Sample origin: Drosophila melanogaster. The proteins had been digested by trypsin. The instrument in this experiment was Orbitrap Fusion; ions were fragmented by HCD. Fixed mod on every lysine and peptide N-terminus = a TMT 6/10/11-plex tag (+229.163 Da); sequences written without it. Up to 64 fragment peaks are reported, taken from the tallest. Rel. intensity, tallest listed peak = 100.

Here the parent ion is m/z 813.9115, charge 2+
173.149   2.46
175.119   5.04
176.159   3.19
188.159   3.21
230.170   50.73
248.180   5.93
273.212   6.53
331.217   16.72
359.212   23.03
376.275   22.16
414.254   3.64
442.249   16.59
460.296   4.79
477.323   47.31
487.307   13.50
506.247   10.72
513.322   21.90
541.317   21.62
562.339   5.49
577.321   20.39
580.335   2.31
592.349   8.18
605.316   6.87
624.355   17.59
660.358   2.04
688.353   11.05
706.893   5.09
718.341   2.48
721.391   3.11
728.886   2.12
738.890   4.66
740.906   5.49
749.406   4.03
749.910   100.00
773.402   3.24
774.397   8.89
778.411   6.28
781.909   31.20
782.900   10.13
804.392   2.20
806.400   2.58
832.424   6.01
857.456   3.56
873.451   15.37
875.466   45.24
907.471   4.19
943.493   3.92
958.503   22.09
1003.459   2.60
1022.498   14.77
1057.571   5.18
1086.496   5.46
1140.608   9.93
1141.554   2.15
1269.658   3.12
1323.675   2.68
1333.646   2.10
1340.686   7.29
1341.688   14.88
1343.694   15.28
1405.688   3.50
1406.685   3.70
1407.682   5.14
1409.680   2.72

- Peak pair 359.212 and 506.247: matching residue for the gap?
  The gap comes to 147.035. The residue that fits is methionine (M) with oxidation, residue mass 147.035.

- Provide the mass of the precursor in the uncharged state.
  Neutral mass: 1625.808 Da; formula: (m/z − 1.00728) × 2.

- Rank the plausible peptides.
  EM[+15.9949]VM[+15.9949]PGEDTK [confident]

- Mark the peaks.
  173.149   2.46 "unassigned"
175.119   5.04 "unassigned"
176.159   3.19 "unassigned"
188.159   3.21 "unassigned"
230.170   50.73 "intact tag"
248.180   5.93 "unassigned"
273.212   6.53 "unassigned"
331.217   16.72 "a1"
359.212   23.03 "b1"
376.275   22.16 "y1"
414.254   3.64 "unassigned"
442.249   16.59 "b2-CH4SO"
460.296   4.79 "y2-NH3"
477.323   47.31 "y2"
487.307   13.50 "unassigned"
506.247   10.72 "b2"
513.322   21.90 "unassigned"
541.317   21.62 "b3-CH4SO"
562.339   5.49 "unassigned"
577.321   20.39 "a3"
580.335   2.31 "unassigned"
592.349   8.18 "y3"
605.316   6.87 "b3"
624.355   17.59 "unassigned"
660.358   2.04 "unassigned"
688.353   11.05 "b4-CH4SO"
706.893   5.09 "unassigned"
718.341   2.48 "unassigned"
721.391   3.11 "y4"
728.886   2.12 "unassigned"
738.890   4.66 "unassigned"
740.906   5.49 "unassigned"
749.406   4.03 "unassigned"
749.910   100.00 "unassigned"
773.402   3.24 "unassigned"
774.397   8.89 "unassigned"
778.411   6.28 "y5"
781.909   31.20 "precursor-CH4SO++"
782.900   10.13 "unassigned"
804.392   2.20 "unassigned"
806.400   2.58 "unassigned"
832.424   6.01 "unassigned"
857.456   3.56 "y6-H2O"
873.451   15.37 "unassigned"
875.466   45.24 "y6"
907.471   4.19 "unassigned"
943.493   3.92 "unassigned"
958.503   22.09 "y7-CH4SO"
1003.459   2.60 "unassigned"
1022.498   14.77 "y7"
1057.571   5.18 "y8-CH4SO"
1086.496   5.46 "b8-CH4SO"
1140.608   9.93 "unassigned"
1141.554   2.15 "unassigned"
1269.658   3.12 "unassigned"
1323.675   2.68 "unassigned"
1333.646   2.10 "unassigned"
1340.686   7.29 "unassigned"
1341.688   14.88 "unassigned"
1343.694   15.28 "unassigned"
1405.688   3.50 "unassigned"
1406.685   3.70 "unassigned"
1407.682   5.14 "unassigned"
1409.680   2.72 "unassigned"

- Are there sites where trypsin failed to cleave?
  It has none.

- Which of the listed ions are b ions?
  b1, b2 and b3.

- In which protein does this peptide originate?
  Elongation factor Tu (EfTuM, Q86NS6), residues 419 to 428 (shared; other genes: 1).